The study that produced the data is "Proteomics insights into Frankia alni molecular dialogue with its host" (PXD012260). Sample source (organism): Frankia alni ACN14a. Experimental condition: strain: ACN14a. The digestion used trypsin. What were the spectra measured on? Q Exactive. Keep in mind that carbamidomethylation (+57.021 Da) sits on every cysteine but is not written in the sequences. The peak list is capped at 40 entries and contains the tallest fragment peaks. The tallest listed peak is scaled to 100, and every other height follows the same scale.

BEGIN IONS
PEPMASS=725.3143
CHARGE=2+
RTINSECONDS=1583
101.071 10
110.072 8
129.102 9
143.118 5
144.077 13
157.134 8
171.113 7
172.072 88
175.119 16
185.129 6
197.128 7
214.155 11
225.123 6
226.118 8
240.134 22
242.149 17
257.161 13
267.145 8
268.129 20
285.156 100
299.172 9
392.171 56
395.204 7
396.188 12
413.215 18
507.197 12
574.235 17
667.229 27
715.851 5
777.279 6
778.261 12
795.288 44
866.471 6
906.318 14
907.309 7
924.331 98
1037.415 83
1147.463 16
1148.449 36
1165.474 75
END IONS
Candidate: NGIQIEQCDGCR
Estimated confidence: 0.99
PTMs: only the fixed ones; Molecular formula: C55H92N20O22S2; Calculated mass: 1448.6136 Da; Error: +0.3 ppm; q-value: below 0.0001; From protein: Transcription factor zinc-finger domain-containing protein (FRAAL1615, Q0RQA6); Protein's organism: Frankia alni
What each peak is: 175.119 is y1, 392.171 is y3, 507.197 is y4, 667.229 is y5, 795.288 is y6, 924.331 is y7, 1037.415 is y8, 1165.474 is y9, 172.072 is b2, 285.156 is b3, 413.215 is b4, 777.279 is y6-H2O, 778.261 is y6-NH3, 906.318 is y7-H2O, 907.309 is y7-NH3, 1147.463 is y9-H2O, 1148.449 is y9-NH3, 574.235 is y9-H2O^2, 267.145 is b3-H2O, 268.129 is b3-NH3, 395.204 is b4-H2O, 396.188 is b4-NH3, 144.077 is a2, 257.161 is a3, 143.118 is int(GI-CO), 171.113 is int(GI), 214.155 is int(IQ-CO), 242.149 is int(IQ), 299.172 is int(GIQ), 101.071 is Imm-Q